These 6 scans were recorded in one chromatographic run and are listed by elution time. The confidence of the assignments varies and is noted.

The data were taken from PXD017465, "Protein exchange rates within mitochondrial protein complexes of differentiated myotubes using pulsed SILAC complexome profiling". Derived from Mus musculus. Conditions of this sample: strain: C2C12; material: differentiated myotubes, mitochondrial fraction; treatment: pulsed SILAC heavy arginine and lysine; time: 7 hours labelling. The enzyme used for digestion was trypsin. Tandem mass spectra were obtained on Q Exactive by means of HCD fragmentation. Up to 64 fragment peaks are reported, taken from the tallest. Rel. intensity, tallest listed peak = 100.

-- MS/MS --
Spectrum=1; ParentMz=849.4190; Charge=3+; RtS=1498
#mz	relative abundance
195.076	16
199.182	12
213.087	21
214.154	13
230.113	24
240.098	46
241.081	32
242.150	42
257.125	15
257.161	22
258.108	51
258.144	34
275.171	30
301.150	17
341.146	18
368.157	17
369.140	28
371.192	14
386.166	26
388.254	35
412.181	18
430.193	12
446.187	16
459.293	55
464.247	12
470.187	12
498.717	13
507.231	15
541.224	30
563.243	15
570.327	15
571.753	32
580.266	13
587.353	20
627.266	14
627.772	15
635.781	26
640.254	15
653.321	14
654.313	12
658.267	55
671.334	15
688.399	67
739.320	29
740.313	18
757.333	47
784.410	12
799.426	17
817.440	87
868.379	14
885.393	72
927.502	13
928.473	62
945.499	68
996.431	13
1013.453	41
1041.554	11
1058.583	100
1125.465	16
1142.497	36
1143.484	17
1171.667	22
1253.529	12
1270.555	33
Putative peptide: EQSTNSVNQDLLEAEKWPTTQK
How sure: speculative
Next best: FEEAYEQEVSLQR[Label:13C(6)15N(4)]QLGNSSVGR[Label:13C(6)15N(4)] [speculative]
Another sequence also explains some of the peaks.
Peak identities under the best match: [(258.108, "b2"), (240.098, "b2-H2O"), (258.144, "y2-NH3"), (241.081, "b2-NH3"), (275.171, "y2"), (230.113, "a2"), (257.161, "y2-H2O"), (446.187, "b4")]

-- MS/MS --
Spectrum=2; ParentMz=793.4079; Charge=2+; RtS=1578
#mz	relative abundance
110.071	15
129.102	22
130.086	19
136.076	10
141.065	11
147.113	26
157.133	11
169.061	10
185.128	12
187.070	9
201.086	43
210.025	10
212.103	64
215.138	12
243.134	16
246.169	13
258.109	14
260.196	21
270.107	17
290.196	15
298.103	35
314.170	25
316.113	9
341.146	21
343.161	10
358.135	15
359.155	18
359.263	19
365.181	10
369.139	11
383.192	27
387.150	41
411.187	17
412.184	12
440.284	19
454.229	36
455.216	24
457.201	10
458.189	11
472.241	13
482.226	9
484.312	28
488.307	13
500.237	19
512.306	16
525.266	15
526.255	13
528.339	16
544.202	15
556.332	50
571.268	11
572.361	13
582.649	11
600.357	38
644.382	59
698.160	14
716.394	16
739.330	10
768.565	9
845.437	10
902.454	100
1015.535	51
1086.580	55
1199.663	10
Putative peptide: [Formyl]-ASAELALGENNEVLK
How sure: tentative
Next best: AS[Formyl]AELALGENNEVLK [speculative]
The fragments leave the site open.
Peak identities under the best match: [(902.454, "y8"), (1086.580, "y10"), (1015.535, "y9"), (387.150, "b4"), (147.113, "y1"), (314.170, "int. AEL"), (129.102, "y1-H2O"), (260.196, "y2"), (130.086, "y1-NH3"), (500.237, "b5"), (359.263, "y3"), (359.155, "a4"), (716.394, "y6"), (358.135, "int. ENN"), (258.109, "b3"), (488.307, "y4"), (472.241, "a5"), (571.268, "b6"), (369.139, "b4-H2O"), (169.061, "b2-H2O"), (845.437, "y7"), (457.201, "int. NNEV"), (343.161, "int. NEV"), (1199.663, "y11"), (482.226, "b5-H2O"), (187.070, "b2")]

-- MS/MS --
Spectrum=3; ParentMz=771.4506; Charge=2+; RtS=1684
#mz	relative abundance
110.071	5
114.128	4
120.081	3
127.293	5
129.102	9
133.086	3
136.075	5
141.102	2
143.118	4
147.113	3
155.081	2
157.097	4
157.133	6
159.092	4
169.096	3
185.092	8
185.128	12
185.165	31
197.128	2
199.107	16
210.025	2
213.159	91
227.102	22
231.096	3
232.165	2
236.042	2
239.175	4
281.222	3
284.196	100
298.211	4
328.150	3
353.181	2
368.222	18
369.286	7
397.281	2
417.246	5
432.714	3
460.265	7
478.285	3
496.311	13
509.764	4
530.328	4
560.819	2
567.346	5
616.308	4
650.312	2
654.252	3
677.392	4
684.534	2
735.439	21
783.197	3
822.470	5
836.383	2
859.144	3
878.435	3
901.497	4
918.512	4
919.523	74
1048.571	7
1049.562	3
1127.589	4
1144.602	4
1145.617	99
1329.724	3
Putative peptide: VLALPEPSPAAPTLR[Label:13C(6)15N(4)]
How sure: firm
Formula: C64[13C]6H118N14[15N]4O20
Error: +0.9 ppm
Matched intensity: 79%
Backbone bonds with an ion: 11 of 14
Peak identities: [(284.196, "b3"), (1145.617, "y11"), (213.159, "b2"), (919.523, "y9"), (185.165, "a2"), (227.102, "int. PE"), (735.439, "y7"), (368.222, "y7++"), (199.107, "int. PT"), (496.311, "y4"), (185.128, "y1"), (185.092, "int. PS"), (369.286, "a4"), (1048.571, "y10"), (460.265, "y9++"), (822.470, "y8"), (567.346, "y5"), (157.097, "int. PS-CO"), (298.211, "y2"), (169.096, "int. PA"), (353.181, "int. PSPA"), (141.102, "int. PA-CO"), (397.281, "b4")]

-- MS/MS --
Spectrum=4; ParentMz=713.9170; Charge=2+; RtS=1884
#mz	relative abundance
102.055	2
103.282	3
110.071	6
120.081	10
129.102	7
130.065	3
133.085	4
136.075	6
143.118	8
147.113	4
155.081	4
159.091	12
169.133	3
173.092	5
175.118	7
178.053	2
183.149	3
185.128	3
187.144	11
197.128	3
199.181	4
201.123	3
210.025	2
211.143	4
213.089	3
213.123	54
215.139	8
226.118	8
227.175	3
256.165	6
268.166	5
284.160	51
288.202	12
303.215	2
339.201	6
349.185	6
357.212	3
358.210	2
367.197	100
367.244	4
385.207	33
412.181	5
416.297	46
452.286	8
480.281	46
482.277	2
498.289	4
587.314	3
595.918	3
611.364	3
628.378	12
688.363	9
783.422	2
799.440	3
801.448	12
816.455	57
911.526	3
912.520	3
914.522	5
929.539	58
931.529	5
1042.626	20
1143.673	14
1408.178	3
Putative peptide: [Formyl]-IAATILTSPDLRK
How sure: good
Formula: C63H111N17O20
Error: +0.2 ppm
Matched intensity: 76%
Backbone bonds with an ion: 10 of 12
Peak identities: [(367.197, "b4-H2O"), (929.539, "y8"), (816.455, "y7"), (213.123, "b2"), (284.160, "b3"), (416.297, "y3"), (480.281, "b5-H2O"), (385.207, "b4"), (1042.626, "y9"), (1143.673, "y10"), (628.378, "y5"), (187.144, "int. TI-CO"), (215.139, "int. TI"), (129.102, "y1-H2O"), (256.165, "a3"), (173.092, "int. AT"), (199.181, "int. IL-CO"), (155.081, "int. AT-H2O"), (498.289, "b5"), (147.113, "y1"), (357.212, "a4"), (185.128, "a2"), (197.128, "int. TI-H2O"), (213.089, "int. PD"), (227.175, "int. IL"), (912.520, "y8-NH3"), (911.526, "y8-H2O"), (303.215, "y2"), (358.210, "y6++")]

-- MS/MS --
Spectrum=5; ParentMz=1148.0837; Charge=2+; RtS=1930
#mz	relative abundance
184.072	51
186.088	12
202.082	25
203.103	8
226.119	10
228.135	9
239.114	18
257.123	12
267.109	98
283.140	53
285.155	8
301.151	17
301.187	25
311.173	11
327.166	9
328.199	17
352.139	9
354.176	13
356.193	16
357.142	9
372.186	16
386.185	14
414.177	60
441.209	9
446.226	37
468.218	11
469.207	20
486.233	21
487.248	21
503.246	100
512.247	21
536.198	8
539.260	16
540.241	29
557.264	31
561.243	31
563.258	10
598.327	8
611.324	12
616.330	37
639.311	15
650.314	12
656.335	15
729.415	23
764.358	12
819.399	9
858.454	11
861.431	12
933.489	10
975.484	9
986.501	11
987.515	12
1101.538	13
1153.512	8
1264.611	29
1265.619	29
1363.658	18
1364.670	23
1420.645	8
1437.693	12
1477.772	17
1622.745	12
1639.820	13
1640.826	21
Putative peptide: [Carbamidomethyl]-GSVAGGAVYLVYDQELLGPSDK
How sure: tentative
Peak identities: [(503.246, "y5"), (283.140, "b3-H2O"), (184.072, "b2-H2O"), (616.330, "y6"), (446.226, "y4"), (557.264, "b7"), (1265.619, "y11 13C"), (1264.611, "y11"), (202.082, "b2"), (1364.670, "y12 13C"), (729.415, "y7"), (1640.826, "y14 13C"), (486.233, "b6"), (1363.658, "y12"), (301.151, "b3"), (372.186, "b4"), (539.260, "b7-H2O"), (656.335, "b8"), (1639.820, "y14"), (1101.538, "y10"), (354.176, "b4-H2O"), (861.431, "y15-NH3++"), (257.123, "int. AGGA"), (1437.693, "b14"), (186.088, "int. AGG"), (468.218, "b6-H2O"), (986.501, "y9"), (858.454, "y8"), (228.135, "int. VAG"), (819.399, "b9"), (357.142, "int. GPSD"), (598.327, "y6-H2O"), (536.198, "int. YDQE"), (285.155, "int. VAGG")]

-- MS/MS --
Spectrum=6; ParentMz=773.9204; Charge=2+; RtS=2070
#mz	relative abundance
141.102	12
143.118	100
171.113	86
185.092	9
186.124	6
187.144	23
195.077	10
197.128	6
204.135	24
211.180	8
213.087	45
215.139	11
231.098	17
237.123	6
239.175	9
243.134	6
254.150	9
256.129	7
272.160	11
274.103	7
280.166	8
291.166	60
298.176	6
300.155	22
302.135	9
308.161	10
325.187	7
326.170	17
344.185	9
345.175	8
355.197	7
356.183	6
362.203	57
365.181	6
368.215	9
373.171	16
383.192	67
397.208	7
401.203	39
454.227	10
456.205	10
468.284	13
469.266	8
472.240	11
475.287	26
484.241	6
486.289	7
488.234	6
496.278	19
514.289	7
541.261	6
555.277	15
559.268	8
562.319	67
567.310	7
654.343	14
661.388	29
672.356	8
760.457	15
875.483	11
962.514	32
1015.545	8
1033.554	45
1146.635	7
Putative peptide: unidentified